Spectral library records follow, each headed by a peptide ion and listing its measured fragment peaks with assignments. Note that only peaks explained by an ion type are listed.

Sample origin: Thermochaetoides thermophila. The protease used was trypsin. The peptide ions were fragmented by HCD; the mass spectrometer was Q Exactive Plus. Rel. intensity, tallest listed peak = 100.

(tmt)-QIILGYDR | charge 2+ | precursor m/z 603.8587
136.075:39 [imm Y]
158.092:19 [y1-NH3]
175.119:100 [y1]
230.170:71 [tag ion]
330.233:12 [a1]
358.228:37 [b1]
471.312:32 [b2]
584.396:34 [b3]
595.339:12 [prec-NH3++]
623.312:11 [y5]
697.481:20 [b4]
736.398:16 [y6]
754.502:26 [b5]
849.482:25 [y7]
1032.594:24 [b7]
Confidence in the match: probable

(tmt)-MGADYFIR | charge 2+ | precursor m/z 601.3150
120.081:29 [imm F]
136.075:14 [imm Y]
158.092:8 [y1-NH3]
175.119:60 [y1]
230.170:56 [tag ion]
271.176:14 [y2-NH3]
288.202:4 [y2]
333.215:9 [a1]
361.210:10 [b1]
418.231:4 [b2]
489.269:6 [b3]
592.309:4 [prec-H2O++]
598.334:91 [y4]
604.295:100 [b4]
739.364:6 [a5]
767.359:60 [b5]
841.419:24 [y7]
886.432:13 [a6]
914.427:50 [b6]
1027.501:13 [b7]
Confidence in the match: confident